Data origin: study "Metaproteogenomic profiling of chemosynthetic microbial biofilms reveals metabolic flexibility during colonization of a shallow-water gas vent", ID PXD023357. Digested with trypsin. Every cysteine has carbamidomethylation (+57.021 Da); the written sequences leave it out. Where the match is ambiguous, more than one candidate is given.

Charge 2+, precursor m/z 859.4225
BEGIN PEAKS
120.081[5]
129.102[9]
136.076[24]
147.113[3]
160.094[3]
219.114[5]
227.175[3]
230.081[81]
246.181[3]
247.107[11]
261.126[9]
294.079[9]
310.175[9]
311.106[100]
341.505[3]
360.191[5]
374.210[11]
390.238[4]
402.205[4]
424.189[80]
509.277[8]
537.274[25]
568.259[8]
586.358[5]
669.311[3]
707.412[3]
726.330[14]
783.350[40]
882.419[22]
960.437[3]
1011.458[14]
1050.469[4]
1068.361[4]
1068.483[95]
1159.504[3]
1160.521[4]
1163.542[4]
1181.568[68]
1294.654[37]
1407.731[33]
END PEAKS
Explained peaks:
  311.106 b2
  1068.483 y10
  424.189 b3
  1181.568 y11
  783.350 y7
  1294.654 y12
  1407.731 y13
  537.274 b4
  136.076 Y immonium
  882.419 y8
  726.330 y6
  1011.458 y9
  374.210 int. M[Oxidation]IL
  247.107 b2-64
  129.102 y1-18
  310.175 y2
  261.126 int. M[Oxidation]I
  509.277 a4
  568.259 y4
  360.191 b3-64
  586.358 b5-64
  1050.469 y10-18
  147.113 y1
  227.175 int. IL
  669.311 y5
Match: YM[Oxidation]ILLGEVGGTEEYK
Certainty: 50%
Alternatives: YM[Oxidation]LLLGEVGGTEEYK (50%)
The I/L forms fit the peaks equally well.
Neutral mass: 1716.830 Da